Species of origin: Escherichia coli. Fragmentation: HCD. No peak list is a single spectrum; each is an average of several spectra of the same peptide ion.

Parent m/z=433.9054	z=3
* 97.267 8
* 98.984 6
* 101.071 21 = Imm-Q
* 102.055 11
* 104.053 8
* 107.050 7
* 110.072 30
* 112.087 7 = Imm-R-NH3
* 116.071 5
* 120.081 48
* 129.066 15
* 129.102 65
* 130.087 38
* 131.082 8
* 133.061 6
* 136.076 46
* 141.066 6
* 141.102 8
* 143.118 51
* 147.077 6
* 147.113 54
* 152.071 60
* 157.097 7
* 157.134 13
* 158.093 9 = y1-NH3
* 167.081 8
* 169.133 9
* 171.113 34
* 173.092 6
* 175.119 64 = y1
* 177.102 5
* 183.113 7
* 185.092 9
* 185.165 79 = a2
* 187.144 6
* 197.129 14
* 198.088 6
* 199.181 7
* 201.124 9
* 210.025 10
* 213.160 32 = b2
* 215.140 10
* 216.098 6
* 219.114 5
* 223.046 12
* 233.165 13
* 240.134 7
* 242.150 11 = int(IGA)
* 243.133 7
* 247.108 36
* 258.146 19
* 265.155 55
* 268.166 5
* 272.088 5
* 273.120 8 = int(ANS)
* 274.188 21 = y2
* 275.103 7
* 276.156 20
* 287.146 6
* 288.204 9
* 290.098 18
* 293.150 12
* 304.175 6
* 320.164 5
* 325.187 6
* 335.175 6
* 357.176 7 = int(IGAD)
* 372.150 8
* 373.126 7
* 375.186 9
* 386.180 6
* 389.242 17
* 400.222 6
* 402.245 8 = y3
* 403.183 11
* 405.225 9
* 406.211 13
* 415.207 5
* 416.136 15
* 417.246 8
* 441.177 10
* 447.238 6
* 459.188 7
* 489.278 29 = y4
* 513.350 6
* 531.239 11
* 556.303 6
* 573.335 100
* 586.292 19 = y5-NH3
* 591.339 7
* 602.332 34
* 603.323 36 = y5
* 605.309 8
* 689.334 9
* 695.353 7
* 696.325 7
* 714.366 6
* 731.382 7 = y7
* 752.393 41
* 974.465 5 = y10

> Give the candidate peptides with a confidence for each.
LVIGADGANSQVR
Reliability: 99%

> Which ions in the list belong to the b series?
b2.

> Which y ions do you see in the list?
y1, y2, y3, y4, y5, y7 and y10.

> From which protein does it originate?
3-demethoxyubiquinol 3-hydroxylase (ubiF, P75728), residues 160 to 172.

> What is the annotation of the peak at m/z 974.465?
m/z 974.465 represents y10, namely the last 10 residues (GADGANSQVR), charge 1+.